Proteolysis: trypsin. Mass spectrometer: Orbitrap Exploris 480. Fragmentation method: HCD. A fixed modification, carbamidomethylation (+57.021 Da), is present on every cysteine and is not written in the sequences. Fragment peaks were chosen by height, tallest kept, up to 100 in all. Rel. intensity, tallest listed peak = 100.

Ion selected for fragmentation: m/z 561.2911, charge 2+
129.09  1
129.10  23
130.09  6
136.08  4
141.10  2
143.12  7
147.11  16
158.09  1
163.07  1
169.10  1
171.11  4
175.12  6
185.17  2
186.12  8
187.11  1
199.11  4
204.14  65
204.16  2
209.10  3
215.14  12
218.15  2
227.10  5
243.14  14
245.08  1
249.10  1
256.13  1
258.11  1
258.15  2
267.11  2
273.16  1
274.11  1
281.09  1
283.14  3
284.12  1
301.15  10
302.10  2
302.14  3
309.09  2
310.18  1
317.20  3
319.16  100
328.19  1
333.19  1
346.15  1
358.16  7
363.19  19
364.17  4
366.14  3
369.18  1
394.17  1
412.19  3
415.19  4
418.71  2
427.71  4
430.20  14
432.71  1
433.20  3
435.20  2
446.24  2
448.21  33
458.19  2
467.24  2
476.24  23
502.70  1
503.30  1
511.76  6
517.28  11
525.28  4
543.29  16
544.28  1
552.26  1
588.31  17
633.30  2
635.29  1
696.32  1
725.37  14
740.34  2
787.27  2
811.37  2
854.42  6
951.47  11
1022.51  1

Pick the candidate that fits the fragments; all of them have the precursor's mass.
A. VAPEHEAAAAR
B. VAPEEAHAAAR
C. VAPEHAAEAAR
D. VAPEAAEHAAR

C fits best.

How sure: 0.99
Peak identities:
mz,ion
143.12,a2
158.09,y1-NH3
171.11,b2
175.12,y1
317.20,y3
346.15,internal PEH-H2O
363.19,y7^2
364.17,internal PEH
418.71,y8-H2O^2
427.71,y8^2
435.20,internal APEH
446.24,y4
467.24,y9-H2O^2
476.24,y9^2
511.76,y10^2
517.28,y5
588.31,y6
725.37,y7
854.42,y8
951.47,y9
1022.51,y10